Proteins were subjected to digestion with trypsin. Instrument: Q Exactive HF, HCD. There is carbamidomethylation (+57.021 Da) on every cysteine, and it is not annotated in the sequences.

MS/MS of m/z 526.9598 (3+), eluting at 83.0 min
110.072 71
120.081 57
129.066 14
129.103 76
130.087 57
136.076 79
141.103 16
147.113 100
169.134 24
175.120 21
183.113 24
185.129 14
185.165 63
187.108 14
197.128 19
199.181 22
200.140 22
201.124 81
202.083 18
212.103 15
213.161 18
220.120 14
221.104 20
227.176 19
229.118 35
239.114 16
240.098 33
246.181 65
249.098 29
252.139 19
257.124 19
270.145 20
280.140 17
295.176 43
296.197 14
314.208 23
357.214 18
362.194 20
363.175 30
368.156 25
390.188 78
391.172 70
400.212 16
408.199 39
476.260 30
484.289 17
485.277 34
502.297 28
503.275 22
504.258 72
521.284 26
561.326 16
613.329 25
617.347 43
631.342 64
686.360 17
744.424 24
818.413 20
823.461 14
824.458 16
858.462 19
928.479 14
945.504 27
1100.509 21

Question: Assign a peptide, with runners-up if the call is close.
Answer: QAAHIISNLEQQVK
Reliability: 0.99
Close rivals: none

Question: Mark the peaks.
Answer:
Imm-H 110.072
y1-H2O 129.103
y1-NH3 130.087
y1 147.113
IS-H2O internal 183.113
II-CO internal 199.181
IS internal 201.124
SN internal 202.083
II internal 227.176
y2 246.181
b5-H2O^2 252.139
QQ internal 257.124
AAH internal 280.140
IIS-H2O internal 296.197
IIS internal 314.208
y3-NH3 357.214
b4-H2O 390.188
b4-NH3 391.172
b4 408.199
y4-H2O 484.289
y4-NH3 485.277
y4 502.297
b5-H2O 503.275
b5-NH3 504.258
b5 521.284
y5-H2O 613.329
b6-NH3 617.347
y5 631.342
y6 744.424
b8-NH3 818.413
y7 858.462
y8-NH3 928.479
y8 945.504